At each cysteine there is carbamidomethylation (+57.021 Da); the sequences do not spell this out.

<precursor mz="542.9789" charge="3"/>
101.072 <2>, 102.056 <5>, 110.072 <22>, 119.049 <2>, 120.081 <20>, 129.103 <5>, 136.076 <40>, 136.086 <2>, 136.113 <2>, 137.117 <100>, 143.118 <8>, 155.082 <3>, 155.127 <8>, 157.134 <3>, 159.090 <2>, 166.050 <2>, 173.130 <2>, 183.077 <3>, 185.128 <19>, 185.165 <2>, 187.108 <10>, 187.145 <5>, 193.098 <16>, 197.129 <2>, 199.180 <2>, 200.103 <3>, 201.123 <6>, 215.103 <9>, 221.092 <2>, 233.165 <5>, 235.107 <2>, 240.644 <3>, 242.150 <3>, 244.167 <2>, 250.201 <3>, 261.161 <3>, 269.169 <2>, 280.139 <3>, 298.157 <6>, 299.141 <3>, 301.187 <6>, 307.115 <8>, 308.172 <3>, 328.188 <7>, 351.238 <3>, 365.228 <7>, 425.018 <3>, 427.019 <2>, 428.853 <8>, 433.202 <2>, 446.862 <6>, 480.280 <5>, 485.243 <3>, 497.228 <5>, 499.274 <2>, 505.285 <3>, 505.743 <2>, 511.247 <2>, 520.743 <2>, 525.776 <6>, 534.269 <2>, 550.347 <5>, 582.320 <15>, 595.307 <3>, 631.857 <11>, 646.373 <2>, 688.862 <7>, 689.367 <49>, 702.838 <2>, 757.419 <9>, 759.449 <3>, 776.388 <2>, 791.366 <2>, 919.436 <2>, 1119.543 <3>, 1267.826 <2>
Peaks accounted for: 185.128 y1 | 351.238 y2 | 480.280 y3 | 240.644 y3^2+ | 595.307 y4 | 298.157 y4^2+ | 525.776 y8^2+ | 582.320 y9^2+ | 631.857 y10^2+ | 689.367 y11^2+ | 757.419 y12^2+ | 505.285 y12^3+ | 250.201 b2 | 365.228 b3 | 328.188 internal DVL | 101.072 immonium Q | 102.056 immonium E
Call: LK(+8)DVLLQVDDER(+10)R(+10), very strong, 99%
Cleavages seen: 9 of 12 | Observed mass: 1625.915 Da

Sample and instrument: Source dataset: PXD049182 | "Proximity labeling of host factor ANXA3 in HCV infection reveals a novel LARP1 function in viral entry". The sample: organism: Homo sapiens; hepatitis C virus; strain: Huh7.5; material: cell lysate streptavidin pull-down; extract: biotinylated proteins, streptavidin enrichment, in-gel trypsin digest. The digestion used trypsin. Mass spectrometer Q Exactive, fragmentation HCD.